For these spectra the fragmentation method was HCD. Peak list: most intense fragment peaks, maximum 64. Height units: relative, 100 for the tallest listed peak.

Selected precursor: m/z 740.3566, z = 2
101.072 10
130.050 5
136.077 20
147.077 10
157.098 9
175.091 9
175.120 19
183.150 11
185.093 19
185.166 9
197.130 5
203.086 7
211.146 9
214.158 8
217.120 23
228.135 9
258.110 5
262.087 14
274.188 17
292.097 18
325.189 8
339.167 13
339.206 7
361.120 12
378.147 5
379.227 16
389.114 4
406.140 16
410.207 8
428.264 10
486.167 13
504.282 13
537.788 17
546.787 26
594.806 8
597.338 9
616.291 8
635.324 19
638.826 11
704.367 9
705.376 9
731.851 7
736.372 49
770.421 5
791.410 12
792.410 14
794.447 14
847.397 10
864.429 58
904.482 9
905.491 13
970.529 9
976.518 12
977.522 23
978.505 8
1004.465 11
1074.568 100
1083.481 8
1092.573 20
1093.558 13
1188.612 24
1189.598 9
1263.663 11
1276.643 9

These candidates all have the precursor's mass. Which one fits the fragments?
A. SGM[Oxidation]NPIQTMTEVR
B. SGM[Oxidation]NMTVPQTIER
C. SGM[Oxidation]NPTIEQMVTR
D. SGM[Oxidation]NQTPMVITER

The peptide is SGM[Oxidation]NPIQTMTEVR (A). How many b and y ions match? 13 for A, 7 for B, 8 for C and 7 for D.

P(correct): 0.99
Assignments: y1 = 175.120, y2 = 274.188, y4 = 504.282, y5 = 635.324, y6 = 736.372, y7 = 864.429, y8 = 977.522, y9 = 1074.568, y9 2+ = 537.788, y10 = 1188.612, y10 2+ = 594.806, b3 = 292.097, b4 = 406.140, y7-NH3 = 847.397, b4-NH3 = 389.114, b5-NH3 = 486.167, a4 = 378.147, p-NH3 2+ = 731.851, int(PI-CO) = 183.150, int(PI) = 211.146, int(M[Oxidation]N) = 262.087, int(NPI) = 325.189, int(PIQ) = 339.206, immonium Q = 101.072